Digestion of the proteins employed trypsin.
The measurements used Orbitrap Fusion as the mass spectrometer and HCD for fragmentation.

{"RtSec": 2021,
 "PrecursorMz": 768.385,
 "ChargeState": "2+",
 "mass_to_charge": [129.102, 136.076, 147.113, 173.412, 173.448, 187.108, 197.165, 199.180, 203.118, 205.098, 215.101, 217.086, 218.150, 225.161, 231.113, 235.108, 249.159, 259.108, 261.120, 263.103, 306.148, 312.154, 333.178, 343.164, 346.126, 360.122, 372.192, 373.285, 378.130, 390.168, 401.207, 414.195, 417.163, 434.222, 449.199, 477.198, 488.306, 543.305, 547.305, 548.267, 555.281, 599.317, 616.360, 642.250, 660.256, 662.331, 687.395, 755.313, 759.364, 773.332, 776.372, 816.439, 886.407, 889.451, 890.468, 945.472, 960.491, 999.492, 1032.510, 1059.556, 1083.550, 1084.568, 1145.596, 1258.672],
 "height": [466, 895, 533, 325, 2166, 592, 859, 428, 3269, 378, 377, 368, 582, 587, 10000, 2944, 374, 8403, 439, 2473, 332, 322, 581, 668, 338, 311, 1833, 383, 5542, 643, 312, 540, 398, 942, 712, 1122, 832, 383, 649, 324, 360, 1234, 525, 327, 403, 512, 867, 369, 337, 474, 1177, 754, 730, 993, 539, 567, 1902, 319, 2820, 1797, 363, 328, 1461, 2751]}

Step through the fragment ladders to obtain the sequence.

Precursor m/z 768.385 at 2+ works out to 1534.755 Da neutral mass.

y series from the C-terminal end, starting value H2O + H+ (19.018):
y1 147.113: +128.095 = K
y2 218.150: +71.037 = A
y3 333.178: +115.028 = D
y4 434.222: +101.044 = T
y5 547.305: +113.083 = L/I
y6 662.331: +115.026 = D
y7 776.372: +114.041 = N
y8 889.451: +113.079 = L/I
y9 960.491: +71.040 = A
y10 1059.556: +99.065 = V
Whole peptide (MH+) minus the last y ion: 476.21 = an unresolved gap

Start at 1.007 (a proton) and follow the b series from the N-terminus:
b2 263.103: +262.096 = a gap (could be D + F, or M + M, in either order)
b3 378.130: +115.027 = D
b4 477.198: +99.068 = V

These singly charged ions give only part of the sequence: [262.096 Da]DVVALNDLTDAK. I and L are not distinguished.

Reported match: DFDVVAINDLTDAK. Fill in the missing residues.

262.096 Da is DF, whose residues add up to 262.095.
Total: 1534.752 Da calculated, 1534.755 Da from the precursor.

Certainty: very strong, 99%
Peaks accounted for:
378.130  b3
235.108  a2
263.103  b2
960.491  y9
1059.556  y10
776.372  y7
477.198  b4
889.451  y8
434.222  y4
449.199  a4
547.305  y5
218.150  y2
333.178  y3
414.195  internal AIND
147.113  y1
662.331  y6
129.102  y1-H2O
759.364  prec-H2O 2+
360.122  b3-H2O